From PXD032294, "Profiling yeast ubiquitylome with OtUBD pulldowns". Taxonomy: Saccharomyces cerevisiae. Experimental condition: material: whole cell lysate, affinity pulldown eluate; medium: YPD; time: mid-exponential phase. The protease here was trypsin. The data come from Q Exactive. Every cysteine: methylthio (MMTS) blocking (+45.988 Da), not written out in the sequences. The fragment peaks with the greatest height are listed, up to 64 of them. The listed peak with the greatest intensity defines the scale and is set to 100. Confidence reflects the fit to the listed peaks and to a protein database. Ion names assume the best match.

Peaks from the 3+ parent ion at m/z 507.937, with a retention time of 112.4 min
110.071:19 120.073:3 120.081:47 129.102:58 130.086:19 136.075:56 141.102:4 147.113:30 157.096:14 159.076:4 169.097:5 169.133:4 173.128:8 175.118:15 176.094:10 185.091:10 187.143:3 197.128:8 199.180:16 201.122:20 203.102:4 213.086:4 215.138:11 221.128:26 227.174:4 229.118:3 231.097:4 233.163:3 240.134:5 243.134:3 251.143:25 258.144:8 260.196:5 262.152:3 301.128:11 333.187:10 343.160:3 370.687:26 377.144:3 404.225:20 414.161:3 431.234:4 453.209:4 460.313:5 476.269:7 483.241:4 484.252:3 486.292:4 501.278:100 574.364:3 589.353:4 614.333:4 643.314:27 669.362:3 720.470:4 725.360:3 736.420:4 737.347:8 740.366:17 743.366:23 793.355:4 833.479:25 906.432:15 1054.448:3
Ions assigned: 147.113 is y1 +K; 476.269 is y4 +SIE; 589.353 is y5 +L; 736.420 is y6 +F; 833.479 is y7 +P; 669.362 is y11 2+; 185.091 is b2 +SP; 414.161 is b4 +ND; 129.102 is y1-H2O; 130.086 is y1-NH3; 258.144 is y2-H2O; 157.096 is a2; 377.144 is internal NDF; 120.081 is imm(F)
Putative peptide: SPNDFKPFLSIEK, very high
Molecular formula: C71H108N16O21; Monoisotopic mass: 1520.7875 Da; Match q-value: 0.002; Source protein: Protein STU1 (STU1, P38198); Organism: Saccharomyces cerevisiae; Measured neutral mass: 1520.789 Da